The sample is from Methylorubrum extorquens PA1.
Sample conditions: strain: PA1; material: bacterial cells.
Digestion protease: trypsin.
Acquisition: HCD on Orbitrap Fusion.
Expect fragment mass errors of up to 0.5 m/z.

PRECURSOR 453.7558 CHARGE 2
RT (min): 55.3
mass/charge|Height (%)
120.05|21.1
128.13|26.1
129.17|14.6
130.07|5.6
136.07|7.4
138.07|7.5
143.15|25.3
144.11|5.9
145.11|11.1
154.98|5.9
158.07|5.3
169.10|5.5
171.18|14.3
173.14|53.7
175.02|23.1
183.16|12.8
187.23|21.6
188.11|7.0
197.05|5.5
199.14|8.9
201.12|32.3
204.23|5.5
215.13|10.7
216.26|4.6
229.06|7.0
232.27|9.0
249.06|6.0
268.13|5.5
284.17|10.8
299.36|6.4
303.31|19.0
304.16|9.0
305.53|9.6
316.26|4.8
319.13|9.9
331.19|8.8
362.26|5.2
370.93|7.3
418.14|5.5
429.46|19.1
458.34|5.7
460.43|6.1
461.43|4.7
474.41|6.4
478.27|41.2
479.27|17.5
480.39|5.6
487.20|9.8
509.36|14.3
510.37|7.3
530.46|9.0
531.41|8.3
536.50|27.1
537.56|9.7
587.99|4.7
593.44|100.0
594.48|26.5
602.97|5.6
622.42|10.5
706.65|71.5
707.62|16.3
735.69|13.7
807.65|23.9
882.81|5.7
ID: VTIDFVGR (prob. 0.99)
PTMs: none
Chemical formula: C41H67N11O12
Calculated monoisotopic mass: 905.4971 Da
Precursor error: -0.0 ppm
Matched intensity: 53%
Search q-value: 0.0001
Protein: Trigger factor (tig, A9W5F4)
Protein positions: 176-183
Ions assigned: 120.05 (imm. F), 173.14 (a2), 175.02 (y1), 183.16 (b2-H2O), 201.12 (b2), 215.13 (y2-NH3), 232.27 (y2), 331.19 (y3), 429.46 (b4), 460.43 (y4-H2O), 478.27 (y4), 479.27 (y4 M+1), 593.44 (y5), 594.48 (y5 M+1), 706.65 (y6), 707.62 (y6 M+1), 807.65 (y7)